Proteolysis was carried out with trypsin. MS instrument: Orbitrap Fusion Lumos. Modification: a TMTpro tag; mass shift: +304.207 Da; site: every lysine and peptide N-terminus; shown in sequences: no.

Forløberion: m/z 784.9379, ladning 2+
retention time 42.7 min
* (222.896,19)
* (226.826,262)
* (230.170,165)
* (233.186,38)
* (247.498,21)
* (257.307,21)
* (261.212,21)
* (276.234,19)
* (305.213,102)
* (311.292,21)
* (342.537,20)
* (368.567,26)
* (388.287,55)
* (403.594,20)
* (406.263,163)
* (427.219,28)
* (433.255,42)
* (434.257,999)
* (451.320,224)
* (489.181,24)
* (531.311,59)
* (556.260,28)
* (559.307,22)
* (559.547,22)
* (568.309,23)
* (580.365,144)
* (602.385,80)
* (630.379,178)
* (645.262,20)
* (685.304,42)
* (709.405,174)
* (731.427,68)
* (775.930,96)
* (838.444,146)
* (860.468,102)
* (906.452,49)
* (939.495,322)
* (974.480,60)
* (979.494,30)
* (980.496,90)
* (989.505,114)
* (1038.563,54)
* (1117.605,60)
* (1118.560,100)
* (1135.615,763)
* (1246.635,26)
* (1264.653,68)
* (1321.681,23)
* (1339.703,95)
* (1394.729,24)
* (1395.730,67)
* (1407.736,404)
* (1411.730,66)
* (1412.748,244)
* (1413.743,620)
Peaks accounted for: y1 +K at 451.32, y2 +E at 580.37, y3 +E at 709.41, y4 +E at 838.44, y5 +T at 939.50, y6 +V at 1038.56, y7 +P at 1135.62, y7²⁺ at 568.31, b1 +E at 434.26, b2 +P at 531.31, b3 +V at 630.38, b4 +T at 731.43, b5 +E at 860.47, b6 +E at 989.51, b7 +E at 1118.56, y7-H2O at 1117.61, y7-H2O²⁺ at 559.31, a1 at 406.26, a3 at 602.39, parent-H2O²⁺ at 775.93, internal-PVTE at 427.22, internal-TEEE at 489.18, internal-PVTEE at 556.26, internal-PVTEEE at 685.30, intact tag at 305.21
Match: EPVTEEEK
Est. probability: 0.99
Elemental formula: C56[13C]14H115N11[15N]4O24
Intensity explained: 61%